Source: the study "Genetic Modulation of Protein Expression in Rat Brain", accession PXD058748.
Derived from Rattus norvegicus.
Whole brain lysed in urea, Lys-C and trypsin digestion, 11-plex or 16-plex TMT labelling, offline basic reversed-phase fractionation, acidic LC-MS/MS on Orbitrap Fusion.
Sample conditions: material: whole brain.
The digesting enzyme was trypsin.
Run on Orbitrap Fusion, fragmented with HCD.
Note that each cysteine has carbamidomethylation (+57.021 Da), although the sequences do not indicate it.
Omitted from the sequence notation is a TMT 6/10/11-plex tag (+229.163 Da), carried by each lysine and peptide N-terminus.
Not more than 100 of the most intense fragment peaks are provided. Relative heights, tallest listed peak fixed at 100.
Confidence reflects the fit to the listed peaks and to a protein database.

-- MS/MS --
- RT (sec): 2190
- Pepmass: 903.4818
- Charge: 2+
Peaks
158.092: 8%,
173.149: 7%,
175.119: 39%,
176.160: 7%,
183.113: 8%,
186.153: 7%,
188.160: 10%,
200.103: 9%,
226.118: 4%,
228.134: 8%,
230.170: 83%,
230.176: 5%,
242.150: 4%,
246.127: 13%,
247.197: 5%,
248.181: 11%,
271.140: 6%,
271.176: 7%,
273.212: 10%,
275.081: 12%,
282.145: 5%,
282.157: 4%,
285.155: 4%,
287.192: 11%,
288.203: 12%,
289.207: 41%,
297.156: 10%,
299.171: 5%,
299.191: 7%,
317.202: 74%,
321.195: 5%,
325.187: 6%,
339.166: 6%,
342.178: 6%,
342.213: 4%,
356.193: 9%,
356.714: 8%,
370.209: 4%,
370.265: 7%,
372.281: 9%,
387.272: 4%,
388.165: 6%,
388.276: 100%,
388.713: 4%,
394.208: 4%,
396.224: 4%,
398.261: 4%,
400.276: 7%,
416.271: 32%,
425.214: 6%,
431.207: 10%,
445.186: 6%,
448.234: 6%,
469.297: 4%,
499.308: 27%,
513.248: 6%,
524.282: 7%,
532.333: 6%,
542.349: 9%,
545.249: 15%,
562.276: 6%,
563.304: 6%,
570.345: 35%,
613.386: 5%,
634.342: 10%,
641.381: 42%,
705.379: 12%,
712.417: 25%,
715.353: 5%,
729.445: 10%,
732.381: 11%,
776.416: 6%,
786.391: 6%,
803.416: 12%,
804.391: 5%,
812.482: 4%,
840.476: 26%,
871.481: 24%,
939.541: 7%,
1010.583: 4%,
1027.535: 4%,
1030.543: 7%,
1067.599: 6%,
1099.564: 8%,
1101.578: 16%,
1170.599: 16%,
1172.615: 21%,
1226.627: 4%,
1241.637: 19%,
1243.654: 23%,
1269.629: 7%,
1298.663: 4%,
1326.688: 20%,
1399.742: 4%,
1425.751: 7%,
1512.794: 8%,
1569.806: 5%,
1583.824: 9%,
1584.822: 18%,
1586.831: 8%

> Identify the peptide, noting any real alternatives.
{"SVM(+15.99)AAAQVAGLNCLR": "secure"}

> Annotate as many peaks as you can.
- 175.119: y1
- 288.203: y2
- 448.234: y3
- 562.276: y4
- 732.381: y6
- 803.416: y7
- 1030.543: y9
- 1101.578: y10
- 1172.615: y11
- 1243.654: y12
- 317.202: b1
- 416.271: b2
- 563.304: b3
- 634.342: b4
- 705.379: b5
- 776.416: b6
- 158.092: y1-NH3
- 271.176: y2-NH3
- 431.207: y3-NH3
- 545.249: y4-NH3
- 715.353: y6-NH3
- 786.391: y7-NH3
- 1226.627: y12-NH3
- 1326.688: y13-CH4SO
- 1425.751: y14-CH4SO
- 398.261: b2-H2O
- 499.308: b3-CH4SO
- 570.345: b4-CH4SO
- 641.381: b5-CH4SO
- 712.417: b6-CH4SO
- 840.476: b7-CH4SO
- 939.541: b8-CH4SO
- 1010.583: b9-CH4SO
- 1067.599: b10-CH4SO
- 289.207: a1
- 388.276: a2
- 871.481: precursor-CH4SO(2+)
- 228.134: int VAG
- 242.150: int AGL
- 271.140: int AAQ
- 285.155: int GLN
- 299.171: int AQV
- 342.178: int AAAQ
- 356.193: int QVAG
- 370.209: int AAQV
- 388.165: int LNC
- 445.186: int GLNC
- 230.170: whole tag

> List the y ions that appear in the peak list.
y1, y2, y3, y4, y6, y7, y9, y10, y11 and y12.